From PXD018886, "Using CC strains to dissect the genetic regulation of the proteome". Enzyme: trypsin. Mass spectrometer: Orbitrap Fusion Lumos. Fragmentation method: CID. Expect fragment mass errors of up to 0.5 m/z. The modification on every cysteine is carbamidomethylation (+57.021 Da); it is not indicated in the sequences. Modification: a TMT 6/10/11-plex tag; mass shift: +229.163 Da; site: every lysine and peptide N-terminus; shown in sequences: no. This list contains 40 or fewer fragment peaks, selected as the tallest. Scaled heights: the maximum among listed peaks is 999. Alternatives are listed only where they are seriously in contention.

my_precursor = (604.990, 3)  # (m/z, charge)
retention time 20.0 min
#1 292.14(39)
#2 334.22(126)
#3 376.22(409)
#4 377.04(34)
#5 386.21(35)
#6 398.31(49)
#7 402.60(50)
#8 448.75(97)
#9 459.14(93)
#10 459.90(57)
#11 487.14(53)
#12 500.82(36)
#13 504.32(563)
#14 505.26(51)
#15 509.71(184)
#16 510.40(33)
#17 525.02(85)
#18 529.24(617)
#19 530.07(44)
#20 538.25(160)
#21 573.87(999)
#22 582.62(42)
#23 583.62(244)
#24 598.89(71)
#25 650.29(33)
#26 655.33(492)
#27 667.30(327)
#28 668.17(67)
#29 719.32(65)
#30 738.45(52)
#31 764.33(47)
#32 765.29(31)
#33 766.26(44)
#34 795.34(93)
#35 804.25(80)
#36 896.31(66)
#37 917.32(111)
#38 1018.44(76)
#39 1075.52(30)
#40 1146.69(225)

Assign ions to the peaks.
376.22: y1, 504.32: y2, 667.30: y3, 334.22: y3(2+), 738.45: y4, 795.34: y5, 398.31: y5(2+), 896.31: y6, 448.75: y6(2+), 386.21: b2, 804.25: b5, 917.32: b6, 459.14: b6(2+), 1018.44: b7, 509.71: b7(2+), 1075.52: b8, 538.25: b8(2+), 1146.69: b9, 573.87: b9(2+), 655.33: b10(2+), 719.32: b11(2+), 487.14: y2-17, 650.29: y3-17, 500.82: b7-18(2+), 529.24: b8-18(2+), 377.04: y1 M+1, 668.17: y3 M+1

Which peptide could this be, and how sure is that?
1) GVCEEITGAYQK - almost certain

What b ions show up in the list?
b2, b5, b6, b7, b8, b9, b10 and b11.

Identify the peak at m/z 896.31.
The signal at m/z 896.31 is annotated y6: the last 6 residues (TGAYQK), charge 1+.

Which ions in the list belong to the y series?
y1, y2, y3, y4, y5 and y6.

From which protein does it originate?
Protein AMBP (Ambp, Q07456), residues 88 to 99.